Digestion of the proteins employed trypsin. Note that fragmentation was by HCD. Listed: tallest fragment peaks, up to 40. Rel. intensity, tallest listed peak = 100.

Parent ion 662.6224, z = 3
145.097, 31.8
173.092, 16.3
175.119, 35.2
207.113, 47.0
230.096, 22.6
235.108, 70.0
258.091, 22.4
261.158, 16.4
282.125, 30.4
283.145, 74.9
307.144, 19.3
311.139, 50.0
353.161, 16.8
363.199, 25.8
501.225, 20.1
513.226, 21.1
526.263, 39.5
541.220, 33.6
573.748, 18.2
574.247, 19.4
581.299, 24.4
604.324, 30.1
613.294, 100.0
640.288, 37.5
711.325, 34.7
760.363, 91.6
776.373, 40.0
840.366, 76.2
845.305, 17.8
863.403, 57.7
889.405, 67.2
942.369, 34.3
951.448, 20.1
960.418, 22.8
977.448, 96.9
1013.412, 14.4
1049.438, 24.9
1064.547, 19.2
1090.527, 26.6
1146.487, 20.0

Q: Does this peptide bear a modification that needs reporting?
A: Yes, it carries carbamidomethylation on C3 and carbamidomethylation on C10.

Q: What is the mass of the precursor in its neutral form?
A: The neutral mass is 1984.845 Da, from (m/z − 1.00728) × 3.

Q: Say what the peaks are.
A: 145.097 a2 | 173.092 b2 | 175.119 y1 | 230.096 int(PC(+57.02)-CO) | 258.091 int(PC(+57.02)) | 363.199 y3 | 513.226 a5 | 526.263 y4 | 541.220 b5 | 573.748 y9(2+) | 574.247 y9(2+)+i | 613.294 y5 | 640.288 b6 | 711.325 b7 | 760.363 y6 | 840.366 b8 | 889.405 y7 | 1049.438 y8 | 1146.487 y9

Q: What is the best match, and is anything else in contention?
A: TAC(+57.02)AHVAEPC(+57.02)EFSYSTR
Assignment confidence: near certain
Probably co-isolated: YAINSGDC(+57.02)GIVR, 2+, precursor 662.82. Ions: 235.108 b2 | 604.324 y5 | 776.373 y7 | 863.403 y8 | 977.448 y9 | 1090.527 y10